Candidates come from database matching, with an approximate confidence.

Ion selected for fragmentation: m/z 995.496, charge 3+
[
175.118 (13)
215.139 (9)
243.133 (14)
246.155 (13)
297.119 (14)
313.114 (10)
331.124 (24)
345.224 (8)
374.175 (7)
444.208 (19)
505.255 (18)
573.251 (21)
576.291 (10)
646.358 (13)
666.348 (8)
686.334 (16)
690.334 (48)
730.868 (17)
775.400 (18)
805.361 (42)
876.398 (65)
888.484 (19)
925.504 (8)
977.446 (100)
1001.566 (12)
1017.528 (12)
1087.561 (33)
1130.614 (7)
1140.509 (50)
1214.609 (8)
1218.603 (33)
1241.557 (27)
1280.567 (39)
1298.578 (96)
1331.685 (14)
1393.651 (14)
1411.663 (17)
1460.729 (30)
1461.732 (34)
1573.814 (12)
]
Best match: DTNLELSSKVMIELLGTYTADNAC(cam)VAR
Conf.: near certain, 99%
Modifications: carbamidomethylation on C24 | Molecular formula: C126H210N34O45S2 | Calculated monoisotopic mass: 2983.4631 Da | Matched intensity: 89% | Bonds covered: 21 of 26 | Protein: Eukaryotic translation initiation factor 3 subunit M (eIF3m, Q7JVI3) | Residues: 176-202 | Species: Drosophila melanogaster | Precursor neutral mass: 2983.466 Da | Residues whose order the peaks leave open: D1-N3, S7-V10
Peak identities: y1 175.12, int(LE-CO) 215.14, int(LE) 243.13, y2 246.16, b3-H2O 313.11, b3 331.12, y3 345.22, int(MIE) 374.18, b4 444.21, y4 505.26, b5 573.25, y5 576.29, b12(2+) 666.35, b6 686.33, y6 690.33, b13(2+) 730.87, y7 805.36, y8 876.40, y9 977.45, b10 1087.56, y10 1140.51, b11 1218.60, y11 1241.56, y12-H2O 1280.57, y12 1298.58, b12 1331.69, y13-H2O 1393.65, y13 1411.66, b13 1460.73, b13+i 1461.73, b14 1573.81

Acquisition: This one is from Drosophila melanogaster. Experimental condition: material: ovary; genotype: transgenic Zucchini-TurboID; treatment: bait: Zucchini-TurboID; extract: streptavidin-enriched biotinylated peptides. The enzyme used for digestion was trypsin. The mass spectrometer used was Orbitrap Eclipse, with HCD as the fragmentation method.